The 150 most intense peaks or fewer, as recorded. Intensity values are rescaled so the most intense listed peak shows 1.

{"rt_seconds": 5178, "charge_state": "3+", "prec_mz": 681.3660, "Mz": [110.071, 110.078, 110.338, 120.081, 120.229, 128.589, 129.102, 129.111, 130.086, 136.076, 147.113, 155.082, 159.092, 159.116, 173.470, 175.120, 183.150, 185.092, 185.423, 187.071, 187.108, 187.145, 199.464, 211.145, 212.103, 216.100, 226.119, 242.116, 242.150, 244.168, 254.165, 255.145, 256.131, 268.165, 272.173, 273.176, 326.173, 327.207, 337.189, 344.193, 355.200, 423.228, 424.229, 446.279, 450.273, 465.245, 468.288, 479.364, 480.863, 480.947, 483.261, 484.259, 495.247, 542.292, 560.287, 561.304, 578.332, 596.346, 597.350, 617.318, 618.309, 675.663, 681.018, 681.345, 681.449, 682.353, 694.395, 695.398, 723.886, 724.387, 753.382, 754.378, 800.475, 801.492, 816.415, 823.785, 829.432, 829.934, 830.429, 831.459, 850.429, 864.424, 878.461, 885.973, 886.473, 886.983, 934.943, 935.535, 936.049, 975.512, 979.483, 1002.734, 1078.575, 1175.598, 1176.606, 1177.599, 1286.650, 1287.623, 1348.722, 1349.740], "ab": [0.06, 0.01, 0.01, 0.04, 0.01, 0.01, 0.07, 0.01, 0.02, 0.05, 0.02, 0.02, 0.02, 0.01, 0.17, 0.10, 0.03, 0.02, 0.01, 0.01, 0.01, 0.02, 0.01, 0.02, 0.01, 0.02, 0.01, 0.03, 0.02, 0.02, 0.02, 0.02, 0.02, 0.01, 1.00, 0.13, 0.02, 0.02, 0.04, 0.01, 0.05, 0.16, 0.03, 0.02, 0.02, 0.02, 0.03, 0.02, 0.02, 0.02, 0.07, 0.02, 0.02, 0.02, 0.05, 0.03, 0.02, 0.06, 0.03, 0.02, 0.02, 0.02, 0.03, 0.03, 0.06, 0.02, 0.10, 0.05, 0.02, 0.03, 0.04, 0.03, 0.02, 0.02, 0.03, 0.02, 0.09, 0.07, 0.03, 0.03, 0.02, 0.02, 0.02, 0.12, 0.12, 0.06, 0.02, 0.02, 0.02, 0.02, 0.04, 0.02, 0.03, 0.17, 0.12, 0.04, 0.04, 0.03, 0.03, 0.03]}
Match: LPGSIQPVYGAQHPPLDPR (confidence 99%)
Modified residues: none
Calculated monoisotopic mass: 2041.0745 Da
Precursor mass error: +0.8 ppm
Intensity explained: 55%
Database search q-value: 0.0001
Taxon: Homo sapiens
Measured neutral mass: 2041.076 Da
Residues the ladder does not order: L1-P2, P7-Q12, P14-D17
Ions assigned: 110.071 = H immonium; 136.076 = Y immonium; 155.082 = internal PG; 175.120 = y1; 183.150 = a2; 211.145 = b2; 226.119 = internal QP; 242.116 = internal PGS; 254.165 = y2-H2O; 255.145 = y2-NH3; 268.165 = b3; 272.173 = y2; 273.176 = y2 M+1; 326.173 = internal PLD; 327.207 = a4; 337.189 = b4-H2O; 355.200 = b4; 423.228 = internal PPLD; 424.229 = internal PPLD M+1; 450.273 = b5-H2O; 468.288 = b5; 483.261 = y4-NH3; 578.332 = b6-H2O; 596.346 = b6; 597.350 = b6 M+1; 617.318 = y11-NH3²⁺; 694.395 = y6; 695.398 = y6 M+1; 723.886 = y13²⁺; 724.387 = y13²⁺ M+1; 831.459 = y7; 885.973 = b17²⁺; 886.473 = b17²⁺ M+1; 1348.722 = b13

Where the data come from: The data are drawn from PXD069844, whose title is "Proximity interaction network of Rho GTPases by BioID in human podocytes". Source species: Homo sapiens. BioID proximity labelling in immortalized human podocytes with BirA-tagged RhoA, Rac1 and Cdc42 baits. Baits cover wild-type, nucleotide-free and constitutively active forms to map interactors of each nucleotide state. Experimental condition: material: immortalized podocytes, streptavidin pulldown; treatment: BioID bait Cdc42; genotype: wild type. Proteolysis was carried out with trypsin. Data acquired on Orbitrap Fusion.